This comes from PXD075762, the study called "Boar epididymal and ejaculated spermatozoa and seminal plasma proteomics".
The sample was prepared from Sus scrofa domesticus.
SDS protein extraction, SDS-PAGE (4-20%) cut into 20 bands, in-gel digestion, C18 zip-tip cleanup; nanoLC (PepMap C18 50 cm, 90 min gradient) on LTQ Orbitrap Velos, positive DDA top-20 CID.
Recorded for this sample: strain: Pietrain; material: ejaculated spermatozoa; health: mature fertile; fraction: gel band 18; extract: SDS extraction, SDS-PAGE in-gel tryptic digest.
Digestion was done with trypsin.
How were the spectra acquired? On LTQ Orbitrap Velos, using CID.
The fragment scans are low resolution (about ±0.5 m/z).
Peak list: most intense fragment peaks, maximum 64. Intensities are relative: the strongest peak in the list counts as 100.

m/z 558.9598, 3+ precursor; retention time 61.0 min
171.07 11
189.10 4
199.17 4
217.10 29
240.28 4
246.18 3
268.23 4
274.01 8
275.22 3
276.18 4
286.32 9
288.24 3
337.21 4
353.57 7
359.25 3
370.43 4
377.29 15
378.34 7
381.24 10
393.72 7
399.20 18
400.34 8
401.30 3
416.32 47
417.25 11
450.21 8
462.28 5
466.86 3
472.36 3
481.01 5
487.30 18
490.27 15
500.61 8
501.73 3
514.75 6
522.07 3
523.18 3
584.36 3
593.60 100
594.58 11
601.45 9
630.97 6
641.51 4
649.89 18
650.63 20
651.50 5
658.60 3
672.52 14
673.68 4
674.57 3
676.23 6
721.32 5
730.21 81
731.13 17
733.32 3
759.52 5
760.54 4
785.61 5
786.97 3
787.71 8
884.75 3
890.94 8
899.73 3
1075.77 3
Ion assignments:
593.60  y10++
730.21  y12++
416.32  y4+
217.10  b2+
487.30  y12+++
399.20  y4-NH3+
649.89  y11++
377.29  b3+
490.27  b4+
672.52  y6+
417.25  y4+ isotope
601.45  y5+
787.71  y13++
450.21  y8++
500.61  y9++
462.28  a4+
785.61  y7+
199.17  b2-H2O+
673.68  y6+ isotope
359.25  b3-H2O+
472.36  b4-H2O+
Peptide call: TDC(cam)IWTILAK(cam)PGSR, 0.75